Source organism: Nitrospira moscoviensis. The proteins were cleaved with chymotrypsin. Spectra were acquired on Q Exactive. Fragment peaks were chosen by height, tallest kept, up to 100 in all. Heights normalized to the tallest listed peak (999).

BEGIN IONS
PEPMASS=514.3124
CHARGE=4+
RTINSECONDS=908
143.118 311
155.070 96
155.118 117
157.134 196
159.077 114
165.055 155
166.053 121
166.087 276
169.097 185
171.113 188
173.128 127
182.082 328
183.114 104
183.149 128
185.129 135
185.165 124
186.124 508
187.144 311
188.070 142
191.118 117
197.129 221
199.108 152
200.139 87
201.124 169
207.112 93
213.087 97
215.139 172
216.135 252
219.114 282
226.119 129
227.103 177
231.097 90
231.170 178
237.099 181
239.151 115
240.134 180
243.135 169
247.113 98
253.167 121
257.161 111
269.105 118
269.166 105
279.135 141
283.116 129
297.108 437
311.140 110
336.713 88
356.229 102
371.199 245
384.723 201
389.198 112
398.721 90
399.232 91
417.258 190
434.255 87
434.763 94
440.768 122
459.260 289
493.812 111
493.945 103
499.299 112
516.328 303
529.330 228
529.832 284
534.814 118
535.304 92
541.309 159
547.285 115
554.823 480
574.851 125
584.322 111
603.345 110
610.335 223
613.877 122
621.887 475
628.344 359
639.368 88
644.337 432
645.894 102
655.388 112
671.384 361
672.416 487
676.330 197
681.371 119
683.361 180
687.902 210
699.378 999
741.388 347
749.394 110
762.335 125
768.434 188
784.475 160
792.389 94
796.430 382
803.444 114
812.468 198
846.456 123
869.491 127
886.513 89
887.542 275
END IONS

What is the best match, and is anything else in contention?
LREAASAIGKAVSKGVVKRN - 99%

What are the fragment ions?
417.258 [y3] | 516.328 [y4] | 672.416 [y6] | 336.713 [y6++] | 887.542 [y8] | 493.812 [y9++] | 529.330 [y10++] | 621.887 [y12++] | 399.232 [b3] | 541.309 [b5] | 628.344 [b6] | 699.378 [b7] | 812.468 [b8] | 869.491 [b9] | 499.299 [b10++] | 534.814 [b11++] | 655.388 [y6-NH3] | 784.475 [y16-NH3++] | 253.167 [b2-NH3] | 191.118 [b3-H2O++] | 610.335 [b6-H2O] | 681.371 [b7-H2O] | 671.384 [a7] | 257.161 [int GKA] | 356.229 [int GKAV] | 529.832 [y10++ iso1]

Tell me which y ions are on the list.
y3, y4, y6, y8, y9, y10 and y12.

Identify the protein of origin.
Small ribosomal subunit protein bS20 (rpsT, A0A0K2GK23), residues 52 to 71.

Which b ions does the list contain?
b3, b5, b6, b7, b8, b9, b10 and b11.

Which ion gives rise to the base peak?
You are looking at b7 at m/z 699.378, which corresponds to the first 7 residues (LREAASA), charge 1+.